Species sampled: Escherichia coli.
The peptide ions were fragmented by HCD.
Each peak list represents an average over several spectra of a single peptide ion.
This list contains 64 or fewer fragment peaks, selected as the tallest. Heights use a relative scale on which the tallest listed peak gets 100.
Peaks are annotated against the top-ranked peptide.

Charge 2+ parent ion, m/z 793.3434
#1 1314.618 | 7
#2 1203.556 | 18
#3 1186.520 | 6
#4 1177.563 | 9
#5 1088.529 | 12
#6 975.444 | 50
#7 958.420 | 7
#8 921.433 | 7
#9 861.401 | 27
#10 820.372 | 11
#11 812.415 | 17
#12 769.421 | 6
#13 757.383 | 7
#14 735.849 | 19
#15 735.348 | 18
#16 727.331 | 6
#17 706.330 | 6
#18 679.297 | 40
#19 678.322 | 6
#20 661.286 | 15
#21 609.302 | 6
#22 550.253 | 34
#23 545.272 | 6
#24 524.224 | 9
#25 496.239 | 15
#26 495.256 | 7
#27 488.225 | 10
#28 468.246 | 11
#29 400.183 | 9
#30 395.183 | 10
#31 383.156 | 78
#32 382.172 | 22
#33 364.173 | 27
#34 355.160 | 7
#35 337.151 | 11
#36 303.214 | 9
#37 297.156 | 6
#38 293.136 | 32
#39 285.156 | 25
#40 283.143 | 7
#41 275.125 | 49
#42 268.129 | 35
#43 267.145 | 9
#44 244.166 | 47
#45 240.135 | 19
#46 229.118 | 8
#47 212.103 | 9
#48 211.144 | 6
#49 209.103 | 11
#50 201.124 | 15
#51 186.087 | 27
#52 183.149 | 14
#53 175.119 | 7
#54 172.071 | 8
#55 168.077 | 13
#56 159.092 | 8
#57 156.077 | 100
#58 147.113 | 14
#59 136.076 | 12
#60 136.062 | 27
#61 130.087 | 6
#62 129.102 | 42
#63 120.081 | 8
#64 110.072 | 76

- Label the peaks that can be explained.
  110.072	immonium H
156.077	y1
159.092	immonium W
168.077	b2-H2O
186.087	b2
201.124	internal DL-CO
209.103	internal AH
229.118	internal DL
267.145	b3-H2O
268.129	b3-NH3
275.125	y2-H2O
285.156	b3
293.136	y2
364.173	y3
382.172	b4-H2O
383.156	b4-NH3
395.183	internal WAH
400.183	b4
488.225	y8-H3PO4(2+)
495.256	b5-H2O
496.239	b5-NH3
524.224	internal EWAH
550.253	y4
609.302	b6-H2O
661.286	y5-H2O
679.297	y5
861.401	y7-H3PO4
975.444	y8-H3PO4
1088.529	y9-H3PO4
1203.556	y10-H3PO4

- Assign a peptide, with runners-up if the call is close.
  QGVDLNS[Phospho]IEWAHH (prob. 0.99)

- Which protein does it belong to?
  Cysteine desulfurase IscS (iscS, P0A6B7), residues 392 to 404.

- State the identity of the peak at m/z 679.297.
  The peak at m/z 679.297 is y5: the last 5 residues (EWAHH), charge 1+.